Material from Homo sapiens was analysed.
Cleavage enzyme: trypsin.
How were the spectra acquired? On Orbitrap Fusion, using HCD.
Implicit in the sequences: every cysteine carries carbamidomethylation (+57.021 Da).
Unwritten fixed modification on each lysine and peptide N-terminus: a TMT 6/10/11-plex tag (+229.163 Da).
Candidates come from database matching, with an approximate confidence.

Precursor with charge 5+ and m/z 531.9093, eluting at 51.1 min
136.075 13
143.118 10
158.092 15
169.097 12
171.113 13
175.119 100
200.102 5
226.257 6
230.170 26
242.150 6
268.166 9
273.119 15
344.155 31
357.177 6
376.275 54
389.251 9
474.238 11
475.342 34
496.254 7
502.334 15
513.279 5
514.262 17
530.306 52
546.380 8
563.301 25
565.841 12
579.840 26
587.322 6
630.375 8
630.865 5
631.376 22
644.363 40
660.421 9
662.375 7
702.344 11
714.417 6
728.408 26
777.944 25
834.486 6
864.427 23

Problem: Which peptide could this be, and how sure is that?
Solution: EDLDKVEPAVIEAQNAVK (confidence 99%)

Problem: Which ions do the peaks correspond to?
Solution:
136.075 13 ?
143.118 10 int. AV-28
158.092 15 ?
169.097 12 int. PA
171.113 13 int. AV
175.119 100 ?
200.102 5 int. AQ
226.257 6 ?
230.170 26 intact tag
242.150 6 ?
268.166 9 int. PAV
273.119 15 ?
344.155 31 ?
357.177 6 ?
376.275 54 y1
389.251 9 ?
474.238 11 b2
475.342 34 y2
496.254 7 ?
502.334 15 ?
513.279 5 ?
514.262 17 ?
530.306 52 b5(2+)
546.380 8 y3
563.301 25 ?
565.841 12 ?
579.840 26 b6(2+)
587.322 6 b3
630.375 8 ?
630.865 5 ?
631.376 22 ?
644.363 40 b7(2+)
660.421 9 y4
662.375 7 ?
702.344 11 b4
714.417 6 ?
728.408 26 b9(2+)
777.944 25 b10(2+)
834.486 6 b11(2+)
864.427 23 ?

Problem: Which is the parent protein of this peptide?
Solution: Cytoplasmic dynein 1 heavy chain 1 (DYNC1H1, Q14204), residues 3280 to 3297.